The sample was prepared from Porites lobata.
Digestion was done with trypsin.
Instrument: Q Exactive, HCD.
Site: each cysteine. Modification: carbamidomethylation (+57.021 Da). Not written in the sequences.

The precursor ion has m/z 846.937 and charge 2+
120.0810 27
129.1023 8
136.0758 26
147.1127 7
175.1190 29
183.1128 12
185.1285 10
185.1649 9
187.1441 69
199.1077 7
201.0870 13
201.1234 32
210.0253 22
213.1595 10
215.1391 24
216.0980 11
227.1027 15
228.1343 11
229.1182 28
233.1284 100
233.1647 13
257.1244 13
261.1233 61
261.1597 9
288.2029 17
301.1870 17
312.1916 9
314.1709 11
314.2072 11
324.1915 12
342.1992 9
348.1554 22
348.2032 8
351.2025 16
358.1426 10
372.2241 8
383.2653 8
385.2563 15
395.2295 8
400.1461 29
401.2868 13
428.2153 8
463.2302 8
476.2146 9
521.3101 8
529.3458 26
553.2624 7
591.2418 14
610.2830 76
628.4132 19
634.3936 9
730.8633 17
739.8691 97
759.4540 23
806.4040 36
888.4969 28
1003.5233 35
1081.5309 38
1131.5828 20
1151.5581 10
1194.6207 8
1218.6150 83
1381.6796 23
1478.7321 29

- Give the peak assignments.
  immonium Y 136.0758 | y1 175.1190 | a2 187.1441 | b2 215.1391 | int SQ 216.0980 | int VQ 228.1343 | int PY-CO 233.1284 | int PY 261.1233 | y2 288.2029 | b3 312.1916 | int PYS 348.1554 | y3 401.2868 | int PYSQ 476.2146 | y4 529.3458 | int PYSQD 591.2418 | y5 628.4132 | y12-H2O++ 730.8633 | y12++ 739.8691 | y6 759.4540 | y7 888.4969 | y8 1003.5233 | y9 1131.5828 | y10 1218.6150 | y11 1381.6796 | y12 1478.7321

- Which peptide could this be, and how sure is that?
  TLPYSQDEMVQIIR
Match confidence: 99%
Other contenders: n/a

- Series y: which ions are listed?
  y1, y2, y3, y4, y5, y6, y7, y8, y9, y10, y11 and y12.

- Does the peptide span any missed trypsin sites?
  No, none.

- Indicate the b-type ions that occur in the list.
  b2 and b3.